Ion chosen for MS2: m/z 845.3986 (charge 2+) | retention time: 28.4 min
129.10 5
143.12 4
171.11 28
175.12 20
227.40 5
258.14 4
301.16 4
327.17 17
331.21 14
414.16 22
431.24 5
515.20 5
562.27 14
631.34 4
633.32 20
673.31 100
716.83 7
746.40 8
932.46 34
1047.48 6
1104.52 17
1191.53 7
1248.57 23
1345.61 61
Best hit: VASSPGSGDGELAMQQR
Confidence in the match: almost certain, 99%
Calculated monoisotopic mass: 1688.7788 Da
Share of listed intensity explained: 91%
Protein match: Ribonuclease, Rne/Rng family (MXAN_5640, Q1D0P4)
Position in protein: 764-780
Observed mass: 1688.783 Da
Fragment assignments:
a2 143.12
b2 171.11
y1 175.12
b3 258.14
b4-H2O 327.17
internal PGSGD 414.16
y3 431.24
y4 562.27
y5 633.32
y13++ 673.31
y14++ 716.83
y6 746.40
y8 932.46
y9 1047.48
y10 1104.52
y11 1191.53
y12 1248.57
y13 1345.61

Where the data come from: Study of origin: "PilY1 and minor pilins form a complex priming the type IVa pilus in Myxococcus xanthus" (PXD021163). The biological source of the sample is Myxococcus xanthus DK 1622. Experimental condition: strain: DK1622 derivative. Proteins were subjected to digestion with trypsin. The instrument used was Q Exactive.